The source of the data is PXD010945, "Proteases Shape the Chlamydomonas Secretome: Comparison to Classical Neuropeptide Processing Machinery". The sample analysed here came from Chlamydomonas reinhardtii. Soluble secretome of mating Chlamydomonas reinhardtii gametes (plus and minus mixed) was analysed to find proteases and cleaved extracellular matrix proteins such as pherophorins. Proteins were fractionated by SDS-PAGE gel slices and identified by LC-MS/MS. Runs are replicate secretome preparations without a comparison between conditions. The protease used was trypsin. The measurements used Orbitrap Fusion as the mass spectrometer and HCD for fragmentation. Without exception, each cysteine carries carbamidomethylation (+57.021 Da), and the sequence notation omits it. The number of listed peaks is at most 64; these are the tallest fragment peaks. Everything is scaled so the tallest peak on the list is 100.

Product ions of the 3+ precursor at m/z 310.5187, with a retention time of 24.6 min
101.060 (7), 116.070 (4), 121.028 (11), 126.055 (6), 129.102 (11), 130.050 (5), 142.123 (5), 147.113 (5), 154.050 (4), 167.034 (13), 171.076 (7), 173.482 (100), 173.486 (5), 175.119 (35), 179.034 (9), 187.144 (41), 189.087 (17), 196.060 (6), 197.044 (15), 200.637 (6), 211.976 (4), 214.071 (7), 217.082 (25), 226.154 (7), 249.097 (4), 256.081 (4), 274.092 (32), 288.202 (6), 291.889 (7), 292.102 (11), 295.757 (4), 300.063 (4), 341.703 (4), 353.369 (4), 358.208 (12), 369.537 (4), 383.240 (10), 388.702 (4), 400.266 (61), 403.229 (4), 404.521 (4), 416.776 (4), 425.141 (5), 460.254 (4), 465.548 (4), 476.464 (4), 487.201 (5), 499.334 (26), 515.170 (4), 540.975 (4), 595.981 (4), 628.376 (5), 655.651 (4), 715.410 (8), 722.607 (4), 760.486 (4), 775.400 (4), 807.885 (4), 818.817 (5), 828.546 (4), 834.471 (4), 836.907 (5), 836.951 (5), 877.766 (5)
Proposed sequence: TLSEVPKR, almost certain, 99%
PTMs: none; Molecular formula: C40H72N12O13; Calculated mass: 928.5342 Da; Mass error: +0.1 ppm; Cleavages seen: 5 of 7; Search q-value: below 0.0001; Protein match: Pre-mRNA-processing factor 19 (CHLRE_02g073650v5, A8I9S6); Taxon: Chlamydomonas reinhardtii; Order not fixed by the main ion series: T1-L2, P6-K7
Peak assignments:
101.060 7 n/a
116.070 4 n/a
121.028 11 n/a
126.055 6 n/a
129.102 11 n/a
130.050 5 n/a
142.123 5 n/a
147.113 5 n/a
154.050 4 n/a
167.034 13 n/a
171.076 7 n/a
173.482 100 n/a
173.486 5 n/a
175.119 35 y1
179.034 9 n/a
187.144 41 a2
189.087 17 n/a
196.060 6 n/a
197.044 15 n/a
200.637 6 y3^2
211.976 4 n/a
214.071 7 n/a
217.082 25 n/a
226.154 7 n/a
249.097 4 n/a
256.081 4 n/a
274.092 32 n/a
288.202 6 n/a
291.889 7 n/a
292.102 11 n/a
295.757 4 n/a
300.063 4 n/a
341.703 4 n/a
353.369 4 n/a
358.208 12 y6^2
369.537 4 n/a
383.240 10 y3-NH3
388.702 4 n/a
400.266 61 y3
403.229 4 n/a
404.521 4 n/a
416.776 4 n/a
425.141 5 n/a
460.254 4 n/a
465.548 4 n/a
476.464 4 n/a
487.201 5 n/a
499.334 26 y4
515.170 4 n/a
540.975 4 n/a
595.981 4 n/a
628.376 5 y5
655.651 4 n/a
715.410 8 y6
722.607 4 n/a
760.486 4 n/a
775.400 4 n/a
807.885 4 n/a
818.817 5 n/a
828.546 4 n/a
834.471 4 n/a
836.907 5 n/a
836.951 5 n/a
877.766 5 n/a